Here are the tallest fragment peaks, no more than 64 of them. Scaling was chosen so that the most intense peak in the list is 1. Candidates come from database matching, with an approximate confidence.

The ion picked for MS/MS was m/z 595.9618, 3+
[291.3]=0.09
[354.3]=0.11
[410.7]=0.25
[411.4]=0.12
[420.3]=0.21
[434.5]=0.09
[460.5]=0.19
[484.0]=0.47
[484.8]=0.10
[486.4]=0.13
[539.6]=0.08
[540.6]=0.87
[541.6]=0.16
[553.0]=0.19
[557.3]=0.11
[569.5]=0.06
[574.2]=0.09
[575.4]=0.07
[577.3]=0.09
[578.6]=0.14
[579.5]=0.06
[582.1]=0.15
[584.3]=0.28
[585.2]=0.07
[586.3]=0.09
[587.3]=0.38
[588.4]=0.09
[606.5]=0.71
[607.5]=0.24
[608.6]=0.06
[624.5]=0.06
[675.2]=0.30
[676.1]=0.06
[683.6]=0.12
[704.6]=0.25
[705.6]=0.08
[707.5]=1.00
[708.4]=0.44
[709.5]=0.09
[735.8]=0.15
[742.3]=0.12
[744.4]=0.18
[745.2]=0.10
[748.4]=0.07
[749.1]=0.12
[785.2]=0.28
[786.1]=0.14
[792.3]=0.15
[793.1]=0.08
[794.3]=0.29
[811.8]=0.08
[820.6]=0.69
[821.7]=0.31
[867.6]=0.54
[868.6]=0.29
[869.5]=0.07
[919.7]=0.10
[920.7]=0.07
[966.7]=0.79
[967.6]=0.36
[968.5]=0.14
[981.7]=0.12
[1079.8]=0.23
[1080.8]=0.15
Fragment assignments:
291.3  y3 +SGK
420.3  y4 +E
606.5  y5 +W
707.5  y6 +T
919.7  y8 +VI
460.5  y8²⁺
794.3  y13²⁺
704.6  b6
867.6  b7 +Y
434.5  b7²⁺
966.7  b8 +V
484.0  b8²⁺
1079.8  b9 +I
540.6  b9²⁺
748.4  b12²⁺ +TWE
792.3  b13²⁺ +S
582.1  b10-H2O²⁺
675.2  b11-H2O²⁺
820.6  y7 or b14²⁺
607.5  y5 M+1
705.6  b6 M+1
708.4  y6 M+1
868.6  b7 M+1
920.7  y8 M+1
967.6  b8 M+1
1080.8  b9 M+1
Sequence: AQVEEFYVITWESGK (confidence 0.99)
Formula: C83H120N18O26
Calculated mass: 1784.8621 Da
Backbone bonds with an ion: 9 of 14
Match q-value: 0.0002
Precursor neutral mass: 1784.864 Da

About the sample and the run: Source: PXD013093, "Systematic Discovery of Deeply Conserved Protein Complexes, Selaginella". Source organism: Selaginella moellendorffii. Recorded for this sample: run type: fraction series; material: green tissue; extract: native protein extract, size exclusion chromatography; fraction: SEC fraction 06. The sample was digested using trypsin. Spectra from Orbitrap Fusion Lumos. MS2 resolution: low (0.5 m/z tolerance).